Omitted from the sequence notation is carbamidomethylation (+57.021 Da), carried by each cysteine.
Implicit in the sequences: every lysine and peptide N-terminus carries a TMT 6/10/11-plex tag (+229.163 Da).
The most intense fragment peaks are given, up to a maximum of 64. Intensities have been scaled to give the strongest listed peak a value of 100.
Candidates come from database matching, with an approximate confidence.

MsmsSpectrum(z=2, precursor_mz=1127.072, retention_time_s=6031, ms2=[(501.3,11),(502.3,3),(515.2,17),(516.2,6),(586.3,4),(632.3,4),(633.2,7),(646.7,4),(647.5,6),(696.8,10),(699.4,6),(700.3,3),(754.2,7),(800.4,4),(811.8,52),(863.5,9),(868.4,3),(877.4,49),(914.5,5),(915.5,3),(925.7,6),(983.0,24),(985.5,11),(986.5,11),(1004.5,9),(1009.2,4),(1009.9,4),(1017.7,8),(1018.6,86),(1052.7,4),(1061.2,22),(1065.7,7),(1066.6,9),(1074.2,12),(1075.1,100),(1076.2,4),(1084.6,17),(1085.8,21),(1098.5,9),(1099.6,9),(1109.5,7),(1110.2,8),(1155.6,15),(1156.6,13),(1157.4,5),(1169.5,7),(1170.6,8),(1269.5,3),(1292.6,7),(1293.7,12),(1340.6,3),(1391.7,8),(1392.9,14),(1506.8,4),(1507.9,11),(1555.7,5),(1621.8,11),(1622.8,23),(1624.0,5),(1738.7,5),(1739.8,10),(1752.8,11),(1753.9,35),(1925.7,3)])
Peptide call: VADALTNAVAHVDDMPNALS (prob. 99%)
Modifications: only the fixed ones | Formula: C93[13C]4H158N25[15N]O33S | Calculated mass: 2252.1310 Da | Matched intensity: 31% | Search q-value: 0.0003 | Protein's organism: Homo sapiens
Peak labels:
y5	501.3
y6	632.3
y10	1098.5
y11	1169.5
y17	1738.7
b3	515.2
b4	586.3
b5	699.4
b6	800.4
b7	914.5
b8	985.5
b9	1084.6
b10	1155.6
b11	1292.6
b12	1391.7
b12++	696.8
b13	1506.8
b14	1621.8
b14++	811.8
b15	1752.8
b9-H2O	1066.6
y5 iso1	502.3
b3 iso1	516.2
b5 iso1	700.3
b7 iso1	915.5
b10 iso1	1156.6

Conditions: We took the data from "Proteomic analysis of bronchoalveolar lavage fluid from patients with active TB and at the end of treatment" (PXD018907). Source organism: Homo sapiens. Sample conditions: material: bronchoalveolar lavage fluid supernatant; mixed groups: active TB pretreatment and end of treatment in one TMT set; extract: albumin and IgG depleted, C18 StageTip fractionated peptides; fraction: fraction 5. Peptides were produced with trypsin as the protease. Instrument = Orbitrap Fusion Lumos; fragmentation = CID. Low-resolution MS/MS; allow 0.5 m/z on fragment masses.